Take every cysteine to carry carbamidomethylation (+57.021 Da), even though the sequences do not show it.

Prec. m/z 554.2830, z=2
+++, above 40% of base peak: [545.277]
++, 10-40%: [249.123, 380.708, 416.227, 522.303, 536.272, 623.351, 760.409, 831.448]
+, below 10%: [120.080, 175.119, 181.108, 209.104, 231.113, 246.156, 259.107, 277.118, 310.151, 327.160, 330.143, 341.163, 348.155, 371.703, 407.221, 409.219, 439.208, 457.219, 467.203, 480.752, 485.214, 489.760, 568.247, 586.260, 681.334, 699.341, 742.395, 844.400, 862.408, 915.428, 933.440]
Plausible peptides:
1. EFAHTLYAR (very strong, 99%)
Mods: none; Share of listed intensity explained: 92%; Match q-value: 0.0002; Protein match: Pre-mRNA-splicing factor ATP-dependent RNA helicase-like protein cdc28 (cdc28, Q10752); Measured neutral mass: 1106.551 Da; Residues the ladder does not order: none
Assignments: [(545.277, "parent-H2O(2+)"), (623.351, "y5"), (380.708, "y6(2+)"), (416.227, "y7(2+)"), (760.409, "y6"), (831.448, "y7"), (249.123, "a2"), (522.303, "y4"), (489.760, "y8(2+)"), (277.118, "b2"), (371.703, "y6-H2O(2+)"), (407.221, "y7-H2O(2+)"), (409.219, "y3"), (485.214, "b4"), (467.203, "b4-H2O"), (457.219, "a4"), (175.119, "y1"), (586.260, "b5"), (209.104, "AH internal"), (568.247, "b5-H2O"), (246.156, "y2"), (480.752, "y8-H2O(2+)"), (259.107, "b2-H2O"), (330.143, "b3-H2O"), (681.334, "b6-H2O"), (181.108, "AH-CO internal"), (844.400, "b7-H2O"), (348.155, "b3"), (933.440, "b8"), (862.408, "b7"), (742.395, "y6-H2O"), (915.428, "b8-H2O"), (120.080, "immonium F"), (310.151, "AHT internal"), (699.341, "b6")]

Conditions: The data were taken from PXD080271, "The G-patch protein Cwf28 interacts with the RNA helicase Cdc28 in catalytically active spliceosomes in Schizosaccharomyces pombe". Taxon: Schizosaccharomyces pombe. Experimental condition: strain: h- cwf28-TAP::KanMX4; genotype: Cwf28 C-terminally TAP-tagged; material: tandem affinity purification eluate from cells; treatment: bait: Cwf28-TAP; medium: YE + 5S, 32 °C; extract: tandem affinity purification, tryptic digest. Enzyme: trypsin. Fragmentation by HCD; spectra measured on LTQ Orbitrap Elite.